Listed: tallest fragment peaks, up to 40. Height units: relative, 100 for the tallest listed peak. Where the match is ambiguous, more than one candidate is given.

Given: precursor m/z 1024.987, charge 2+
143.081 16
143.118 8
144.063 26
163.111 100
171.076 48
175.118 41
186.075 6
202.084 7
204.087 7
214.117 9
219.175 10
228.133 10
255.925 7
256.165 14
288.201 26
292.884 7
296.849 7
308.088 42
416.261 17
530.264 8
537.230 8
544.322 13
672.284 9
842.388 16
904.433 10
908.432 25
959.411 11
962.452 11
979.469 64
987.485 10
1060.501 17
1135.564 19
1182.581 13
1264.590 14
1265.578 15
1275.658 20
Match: DNLAEELEGVAGRC[Trioxidation]QQLR
Confidence: 0.85
PTMs: trioxidation on C14
Molecular formula: C81H137N27O33S
Monoisotopic mass: 2047.9593 Da
Bond coverage: 9 of 17
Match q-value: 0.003
From protein: Nestin (NES, P48681)
Position in protein: 82-99
Protein's organism: Homo sapiens
Measured neutral mass: 2047.959 Da
Order taken from the database: D1-E6, G9-V10, G12-C14
Peak annotations: y1 175.118 | a2 202.084 | GVA internal 228.133 | y2 288.201 | y3 416.261 | y4 544.322 | b6 672.284 | y7 908.432 | y8-NH3 962.452 | y8 979.469 | y10 1135.564 | y11 1264.590

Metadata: Biological source: Homo sapiens. Observational proteomic study comparing podocyte proteins in laser-microdissected glomeruli from kidney biopsies of adults with minimal change disease and primary focal segmental glomerulosclerosis against membranous nephropathy (proteinuric control) and time-zero kidney transplant biopsies (nonproteinuric control). Each case was processed and analysed separately by label-free LC-MS/MS. Sample conditions: material: kidney glomeruli (laser-microdissected, FFPE biopsy); clinical group: primary focal segmental glomerulosclerosis. Proteins were subjected to digestion with trypsin. The instrument was Q Exactive.